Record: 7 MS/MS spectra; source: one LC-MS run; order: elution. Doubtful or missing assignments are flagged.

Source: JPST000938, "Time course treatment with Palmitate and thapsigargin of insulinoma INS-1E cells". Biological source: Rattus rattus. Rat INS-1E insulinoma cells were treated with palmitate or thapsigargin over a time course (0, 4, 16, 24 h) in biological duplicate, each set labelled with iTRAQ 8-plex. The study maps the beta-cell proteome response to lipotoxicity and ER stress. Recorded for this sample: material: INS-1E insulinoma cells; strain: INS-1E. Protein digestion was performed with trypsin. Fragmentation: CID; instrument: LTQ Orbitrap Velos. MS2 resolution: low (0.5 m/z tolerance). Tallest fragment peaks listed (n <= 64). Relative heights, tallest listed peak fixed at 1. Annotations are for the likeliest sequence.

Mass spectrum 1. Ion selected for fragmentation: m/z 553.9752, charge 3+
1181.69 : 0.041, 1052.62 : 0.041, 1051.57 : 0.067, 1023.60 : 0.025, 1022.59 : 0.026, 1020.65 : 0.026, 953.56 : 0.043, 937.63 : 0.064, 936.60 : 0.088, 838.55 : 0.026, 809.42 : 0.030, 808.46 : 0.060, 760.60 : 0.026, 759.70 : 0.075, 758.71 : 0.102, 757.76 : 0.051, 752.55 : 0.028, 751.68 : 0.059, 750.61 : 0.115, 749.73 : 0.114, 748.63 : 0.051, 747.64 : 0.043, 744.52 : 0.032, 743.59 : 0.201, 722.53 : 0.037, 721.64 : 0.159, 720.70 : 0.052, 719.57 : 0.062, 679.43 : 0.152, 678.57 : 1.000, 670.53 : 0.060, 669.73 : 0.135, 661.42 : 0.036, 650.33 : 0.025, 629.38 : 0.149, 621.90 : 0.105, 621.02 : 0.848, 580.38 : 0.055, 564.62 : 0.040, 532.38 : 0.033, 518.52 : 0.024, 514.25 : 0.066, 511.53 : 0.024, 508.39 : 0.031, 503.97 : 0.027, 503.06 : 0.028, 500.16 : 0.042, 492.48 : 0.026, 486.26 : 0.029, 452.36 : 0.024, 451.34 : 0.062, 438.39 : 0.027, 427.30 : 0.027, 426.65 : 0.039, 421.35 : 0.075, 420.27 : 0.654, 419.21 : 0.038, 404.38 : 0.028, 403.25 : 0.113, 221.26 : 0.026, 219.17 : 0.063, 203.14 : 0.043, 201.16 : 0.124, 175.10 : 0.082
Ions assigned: 175.10 is y1 +R; 403.25 is y3 +VE; 532.38 is y4 +E; 661.42 is y5 +E; 808.46 is y6 +F; 621.02 is y7²⁺ +K[iTRAQ8plex]; 420.27 is b1 +[iTRAQ8plex]-N[Deamidated]; 629.38 is b5²⁺; 678.57 is b6²⁺ +V; 743.59 is b7²⁺ +E; 404.38 is y3 M+1; 421.35 is b1 M+1; 809.42 is y6 M+1
Potential peptides:
1) [iTRAQ8plex]-N[Deamidated]K[iTRAQ8plex]FEEVER - secure
Matched intensity: 54%
Backbone bonds with an ion: 7 of 7
Neutral mass: 1658.904 Da

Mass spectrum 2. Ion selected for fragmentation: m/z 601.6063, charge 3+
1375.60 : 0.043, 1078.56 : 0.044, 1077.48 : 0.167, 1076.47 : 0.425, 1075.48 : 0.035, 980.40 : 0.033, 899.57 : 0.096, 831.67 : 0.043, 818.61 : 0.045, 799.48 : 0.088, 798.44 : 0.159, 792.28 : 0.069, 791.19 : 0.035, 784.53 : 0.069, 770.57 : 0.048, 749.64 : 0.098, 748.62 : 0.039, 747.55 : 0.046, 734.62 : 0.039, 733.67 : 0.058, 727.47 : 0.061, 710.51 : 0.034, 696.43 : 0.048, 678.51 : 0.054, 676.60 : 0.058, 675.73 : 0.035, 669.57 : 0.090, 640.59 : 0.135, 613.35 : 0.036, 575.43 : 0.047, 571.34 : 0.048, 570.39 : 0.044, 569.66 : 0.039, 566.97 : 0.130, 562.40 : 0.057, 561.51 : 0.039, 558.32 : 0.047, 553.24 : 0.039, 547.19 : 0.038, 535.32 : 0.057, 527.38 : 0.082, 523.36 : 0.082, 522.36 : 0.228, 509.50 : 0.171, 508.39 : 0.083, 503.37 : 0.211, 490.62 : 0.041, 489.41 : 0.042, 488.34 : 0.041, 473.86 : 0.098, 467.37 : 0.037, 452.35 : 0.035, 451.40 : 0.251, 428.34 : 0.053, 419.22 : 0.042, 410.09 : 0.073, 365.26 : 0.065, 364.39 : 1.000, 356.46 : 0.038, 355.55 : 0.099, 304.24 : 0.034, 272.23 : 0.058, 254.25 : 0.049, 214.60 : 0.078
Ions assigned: 428.34 is y3 +RPR; 727.47 is y6 +PSD; 364.39 is y6²⁺; 503.37 is y8²⁺ +YD; 669.57 is y10²⁺ +W[Dioxidation]D; 798.44 is b3 +[iTRAQ8plex]-C[Carbamidomethyl]W[Dioxidation]D; 1076.47 is b5 +YD; 1375.60 is b8 +PSD; 254.25 is y2-H2O; 355.55 is y6-H2O²⁺; 799.48 is b3 M+1; 1077.48 is b5 M+1
Potential peptides:
1) [iTRAQ8plex]-C[Carbamidomethyl]W[Dioxidation]DYDPSDRPR - probable
Matched intensity: 42%
Backbone bonds with an ion: 4 of 10
Neutral mass: 1801.797 Da

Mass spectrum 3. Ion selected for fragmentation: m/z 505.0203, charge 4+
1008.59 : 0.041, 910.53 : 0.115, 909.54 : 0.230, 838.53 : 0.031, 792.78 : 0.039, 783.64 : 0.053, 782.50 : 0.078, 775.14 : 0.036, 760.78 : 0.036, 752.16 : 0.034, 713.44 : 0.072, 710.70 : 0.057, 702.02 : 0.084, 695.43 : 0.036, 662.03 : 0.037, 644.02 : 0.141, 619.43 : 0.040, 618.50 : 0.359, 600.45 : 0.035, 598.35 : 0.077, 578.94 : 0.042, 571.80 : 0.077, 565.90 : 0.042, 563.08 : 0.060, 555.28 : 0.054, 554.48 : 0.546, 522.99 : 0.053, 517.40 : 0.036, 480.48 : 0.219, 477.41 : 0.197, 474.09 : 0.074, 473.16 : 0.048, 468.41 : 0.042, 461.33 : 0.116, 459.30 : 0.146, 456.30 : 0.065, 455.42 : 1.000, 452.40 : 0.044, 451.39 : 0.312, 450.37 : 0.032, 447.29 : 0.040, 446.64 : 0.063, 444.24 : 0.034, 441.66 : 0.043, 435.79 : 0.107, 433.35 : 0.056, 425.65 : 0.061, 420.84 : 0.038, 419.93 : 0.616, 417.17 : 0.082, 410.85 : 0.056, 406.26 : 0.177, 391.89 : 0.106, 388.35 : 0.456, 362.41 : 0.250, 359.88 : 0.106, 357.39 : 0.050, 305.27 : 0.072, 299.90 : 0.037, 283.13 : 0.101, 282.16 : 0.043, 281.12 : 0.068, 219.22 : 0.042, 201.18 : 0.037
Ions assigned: 451.39 is y1 +K[iTRAQ8plex]; 598.35 is y2 +M[Oxidation]; 713.44 is y3 +D; 782.50 is y4 +S[Dehydrated]; 391.89 is y4²⁺; 910.53 is y5 +Q; 461.33 is b1 +[iTRAQ8plex]-R; 362.41 is b3²⁺ +FD; 838.53 is b4 +D; 419.93 is b4²⁺; 909.54 is b5 +A; 455.42 is b5²⁺; 1008.59 is b6 +V; 554.48 is b7²⁺ +V; 618.50 is b8²⁺ +Q; 644.02 is b9-H2O²⁺; 452.40 is y1 M+1
Potential peptides:
1) [iTRAQ8plex]-RFDDAVVQS[Dehydrated]DM[Oxidation]K[iTRAQ8plex] - favoured
2) [iTRAQ8plex]-RFDDAVVQSD[Dehydrated]M[Oxidation]K[iTRAQ8plex] - outside chance
The site of the modification is ambiguous.
Neutral mass: 2016.052 Da

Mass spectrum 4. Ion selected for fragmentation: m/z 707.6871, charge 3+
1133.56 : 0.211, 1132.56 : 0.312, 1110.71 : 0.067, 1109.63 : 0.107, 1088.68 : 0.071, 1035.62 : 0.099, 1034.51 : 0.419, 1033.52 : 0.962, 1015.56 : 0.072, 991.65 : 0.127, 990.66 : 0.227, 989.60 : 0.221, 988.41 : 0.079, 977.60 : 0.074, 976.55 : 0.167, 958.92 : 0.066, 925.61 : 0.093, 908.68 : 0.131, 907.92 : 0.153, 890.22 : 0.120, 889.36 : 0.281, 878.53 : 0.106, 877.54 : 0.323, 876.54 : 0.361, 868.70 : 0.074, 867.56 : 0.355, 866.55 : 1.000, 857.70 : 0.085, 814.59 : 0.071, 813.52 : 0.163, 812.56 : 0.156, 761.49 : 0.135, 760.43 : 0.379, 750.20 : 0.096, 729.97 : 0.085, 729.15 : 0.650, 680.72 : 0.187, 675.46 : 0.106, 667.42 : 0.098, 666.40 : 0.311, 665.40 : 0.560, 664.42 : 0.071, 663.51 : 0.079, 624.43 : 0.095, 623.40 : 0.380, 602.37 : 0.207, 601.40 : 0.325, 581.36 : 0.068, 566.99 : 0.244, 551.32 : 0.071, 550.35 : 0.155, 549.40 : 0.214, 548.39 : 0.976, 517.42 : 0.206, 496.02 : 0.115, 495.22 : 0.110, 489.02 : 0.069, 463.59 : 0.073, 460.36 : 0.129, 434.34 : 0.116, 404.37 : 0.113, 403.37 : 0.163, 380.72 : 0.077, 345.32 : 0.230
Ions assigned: 345.32 is y3 +VAR; 460.36 is y4 +D; 623.40 is y5 +Y; 760.43 is y6 +H; 380.72 is y6²⁺; 976.55 is y8 +SE; 489.02 is y8²⁺; 1033.52 is y9 +G; 517.42 is y9²⁺; 1132.56 is y10 +V; 566.99 is y10²⁺; 729.15 is y13²⁺ +PN[Deamidated]I; 876.54 is b5; 989.60 is b6 +I; 1088.68 is b7 +V; 750.20 is b11²⁺; 1015.56 is y9-H2O; 889.36 is y7 or b13²⁺; 624.43 is y5 M+1; 977.60 is y8 M+1; 1034.51 is y9 M+1; 1133.56 is y10 M+1
Potential peptides:
1) [iTRAQ8plex]-IMDPN[Deamidated]IVGSEHYDVAR - probable
Matched intensity: 42%
Backbone bonds with an ion: 9 of 15
Neutral mass: 2120.039 Da

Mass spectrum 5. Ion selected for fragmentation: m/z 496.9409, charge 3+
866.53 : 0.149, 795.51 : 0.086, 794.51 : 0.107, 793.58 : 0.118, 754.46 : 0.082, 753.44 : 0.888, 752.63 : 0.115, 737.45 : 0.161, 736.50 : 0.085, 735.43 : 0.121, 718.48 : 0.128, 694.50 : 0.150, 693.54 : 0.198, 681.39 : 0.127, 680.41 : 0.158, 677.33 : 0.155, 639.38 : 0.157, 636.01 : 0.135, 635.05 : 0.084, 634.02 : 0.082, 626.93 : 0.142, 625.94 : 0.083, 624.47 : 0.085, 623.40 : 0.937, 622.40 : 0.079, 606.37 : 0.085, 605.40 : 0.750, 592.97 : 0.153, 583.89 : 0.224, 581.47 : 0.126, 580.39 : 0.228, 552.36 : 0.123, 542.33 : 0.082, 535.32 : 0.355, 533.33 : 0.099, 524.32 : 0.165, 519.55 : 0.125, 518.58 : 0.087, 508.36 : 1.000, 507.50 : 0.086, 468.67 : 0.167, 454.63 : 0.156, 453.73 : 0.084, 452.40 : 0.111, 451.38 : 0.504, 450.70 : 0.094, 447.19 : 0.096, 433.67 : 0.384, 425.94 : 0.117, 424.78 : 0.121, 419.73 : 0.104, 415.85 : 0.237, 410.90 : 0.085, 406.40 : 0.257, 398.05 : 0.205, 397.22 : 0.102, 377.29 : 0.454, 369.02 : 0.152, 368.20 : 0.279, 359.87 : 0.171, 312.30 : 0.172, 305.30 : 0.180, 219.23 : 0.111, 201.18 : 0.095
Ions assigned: 451.38 is y1 +K[iTRAQ8plex]; 508.36 is y2 +G; 623.40 is y3 +D; 519.55 is y7²⁺; 753.44 is b4; 377.29 is b4²⁺; 866.53 is b5 +P[Oxidation]; 433.67 is b5²⁺; 605.40 is y3-H2O; 535.32 is b2-H2O; 606.37 is y3-H2O M+1; 624.47 is y3 M+1; 754.46 is b4 M+1
Potential peptides:
1) [iTRAQ8plex]-M[Oxidation]TISP[Oxidation]DGK[iTRAQ8plex] - probable
Matched intensity: 46%
Backbone bonds with an ion: 5 of 7
Neutral mass: 1487.801 Da

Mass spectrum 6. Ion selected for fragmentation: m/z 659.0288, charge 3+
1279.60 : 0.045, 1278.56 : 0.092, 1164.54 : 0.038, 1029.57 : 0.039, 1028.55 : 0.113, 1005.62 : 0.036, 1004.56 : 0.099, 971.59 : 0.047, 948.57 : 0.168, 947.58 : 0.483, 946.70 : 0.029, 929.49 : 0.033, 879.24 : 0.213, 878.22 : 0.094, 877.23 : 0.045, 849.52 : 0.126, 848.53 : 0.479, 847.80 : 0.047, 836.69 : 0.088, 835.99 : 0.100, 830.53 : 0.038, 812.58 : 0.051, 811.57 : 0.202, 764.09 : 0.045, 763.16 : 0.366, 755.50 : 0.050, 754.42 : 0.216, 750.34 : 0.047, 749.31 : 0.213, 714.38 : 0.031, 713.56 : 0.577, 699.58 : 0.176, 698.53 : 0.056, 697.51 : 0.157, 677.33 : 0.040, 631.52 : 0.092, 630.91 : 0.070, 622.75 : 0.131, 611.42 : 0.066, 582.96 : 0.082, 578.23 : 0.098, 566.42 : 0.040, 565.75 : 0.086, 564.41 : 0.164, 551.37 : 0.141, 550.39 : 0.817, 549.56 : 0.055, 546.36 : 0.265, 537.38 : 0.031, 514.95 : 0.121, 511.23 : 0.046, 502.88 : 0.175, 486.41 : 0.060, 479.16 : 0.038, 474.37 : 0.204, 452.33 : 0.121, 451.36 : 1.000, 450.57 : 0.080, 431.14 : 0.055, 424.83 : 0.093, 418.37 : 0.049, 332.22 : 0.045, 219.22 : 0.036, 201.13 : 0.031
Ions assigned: 451.36 is y1 +K[iTRAQ8plex]; 550.39 is y2 +V; 697.51 is y3 +F; 754.42 is y4 +G; 811.57 is y5 +G; 971.59 is y6 +C[Carbamidomethyl]; 486.41 is y6²⁺; 1028.55 is y7 +G; 514.95 is y7²⁺; 564.41 is y8²⁺ +V; 749.31 is b4; 848.53 is b5 +V; 424.83 is b5²⁺; 947.58 is b6 +V; 474.37 is b6²⁺; 1004.56 is b7 +G; 502.88 is b7²⁺; 1164.54 is b8 +C[Carbamidomethyl]; 582.96 is b8²⁺; 611.42 is b9²⁺ +G; 1278.56 is b10 +G; 713.56 is b11²⁺ +F; 763.16 is b12²⁺ +V; 830.53 is b5-H2O; 929.49 is b6-H2O; 630.91 is b10-H2O²⁺; 452.33 is y1 M+1; 551.37 is y2 M+1; 698.53 is y3 M+1; 750.34 is b4 M+1; 755.50 is y4 M+1; 812.58 is y5 M+1; 849.52 is b5 M+1; 948.57 is b6 M+1; 1005.62 is b7 M+1; 1029.57 is y7 M+1; 1279.60 is b10 M+1
Potential peptides:
1) [iTRAQ8plex]-SEDIVVGC[Carbamidomethyl]GGFVK[iTRAQ8plex] - secure
Matched intensity: 77%
Backbone bonds with an ion: 9 of 12
Neutral mass: 1974.065 Da
Specificity: one end was not made by the enzyme

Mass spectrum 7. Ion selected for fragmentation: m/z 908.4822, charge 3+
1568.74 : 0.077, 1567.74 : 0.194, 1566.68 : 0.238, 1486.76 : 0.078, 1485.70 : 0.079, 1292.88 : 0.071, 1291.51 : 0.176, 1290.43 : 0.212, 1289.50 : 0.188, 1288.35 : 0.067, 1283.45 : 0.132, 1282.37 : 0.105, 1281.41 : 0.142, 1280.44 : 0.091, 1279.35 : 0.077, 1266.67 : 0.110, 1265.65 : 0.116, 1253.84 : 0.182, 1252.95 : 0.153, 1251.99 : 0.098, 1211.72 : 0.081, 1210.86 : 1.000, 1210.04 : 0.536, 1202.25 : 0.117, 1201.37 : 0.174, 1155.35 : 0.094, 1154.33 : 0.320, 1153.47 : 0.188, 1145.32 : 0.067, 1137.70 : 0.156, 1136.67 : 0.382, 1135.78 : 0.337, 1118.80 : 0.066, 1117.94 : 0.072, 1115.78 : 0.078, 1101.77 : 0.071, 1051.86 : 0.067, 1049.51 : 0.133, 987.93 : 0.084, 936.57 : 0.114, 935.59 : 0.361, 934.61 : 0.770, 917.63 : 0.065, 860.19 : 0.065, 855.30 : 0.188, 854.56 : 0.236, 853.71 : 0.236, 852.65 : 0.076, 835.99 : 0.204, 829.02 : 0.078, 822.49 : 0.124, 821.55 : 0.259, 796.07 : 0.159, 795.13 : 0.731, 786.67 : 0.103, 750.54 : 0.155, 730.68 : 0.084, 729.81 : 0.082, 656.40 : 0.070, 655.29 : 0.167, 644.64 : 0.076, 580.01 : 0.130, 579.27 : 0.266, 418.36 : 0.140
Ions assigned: 750.54 is y6; 821.55 is y7 +A; 934.61 is y8 +L; 1049.51 is y9 +D; 1136.67 is y10 +S; 1265.65 is y11 +E; 1566.68 is y14 +ATE; 852.65 is y15²⁺ +D[Cation:Na]; 1153.47 is y18²⁺ +AK[iTRAQ8plex]V; 418.36 is b1 +[iTRAQ8plex]-L; 987.93 is b13²⁺; 1051.86 is b14²⁺ +Q; 1115.78 is b15²⁺ +Q; 917.63 is y8-NH3; 1210.86 is b6-H2O; 829.02 is b10-H2O²⁺; 822.49 is y7 M+1; 935.59 is y8 M+1; 1137.70 is y10 M+1; 1211.72 is b6-H2O M+1; 1266.67 is y11 M+1; 1567.74 is y14 M+1
Potential peptides:
1) [iTRAQ8plex]-LAK[iTRAQ8plex]VDATEESDLAQQYGVR + a sodium ion in place of a proton (+21.982 Da) (site open) - probable
Neutral mass: 2722.425 Da